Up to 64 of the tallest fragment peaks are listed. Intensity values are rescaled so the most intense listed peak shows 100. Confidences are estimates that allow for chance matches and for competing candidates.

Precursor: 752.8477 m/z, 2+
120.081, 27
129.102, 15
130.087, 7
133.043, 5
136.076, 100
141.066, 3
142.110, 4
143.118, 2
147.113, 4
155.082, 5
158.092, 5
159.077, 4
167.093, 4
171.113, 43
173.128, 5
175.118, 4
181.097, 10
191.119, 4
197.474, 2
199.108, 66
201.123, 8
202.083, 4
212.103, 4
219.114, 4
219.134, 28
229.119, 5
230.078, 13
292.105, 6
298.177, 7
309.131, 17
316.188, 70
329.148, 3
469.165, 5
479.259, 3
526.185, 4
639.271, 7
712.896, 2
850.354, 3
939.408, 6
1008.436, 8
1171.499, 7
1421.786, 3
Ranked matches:
1. (cam)-NHC(cam)GIASAASYPTV, 70%
2. none of these, 30%
Observed mass: 1503.681 Da
Peak assignments: 133.043 C(cam) immonium, 136.076 Y immonium, 141.066 internal AS-H2O, 143.118 internal GI-CO, 159.077 internal AS, 171.113 internal GI, 181.097 internal PT-H2O, 199.108 internal PT, 201.123 y(2)-H2O, 219.134 y(2), 292.105 b(2)-NH3, 298.177 y(3)-H2O, 309.131 b(2), 316.188 y(3), 469.165 b(3), 479.259 y(4), 526.185 b(4), 639.271 b(5), 850.354 b(8)-H2O, 939.408 b(9), 1008.436 b(10)-H2O, 1171.499 b(11)-H2O

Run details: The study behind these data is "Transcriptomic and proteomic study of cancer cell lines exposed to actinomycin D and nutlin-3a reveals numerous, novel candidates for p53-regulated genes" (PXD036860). The sample was sourced from Homo sapiens. Experimental condition: strain: A549; time: 48 h; medium: DMEM + 10% FBS 24 h, then serum-free DMEM 24 h. The digest was prepared with trypsin. Instrument = Q Exactive; fragmentation = HCD.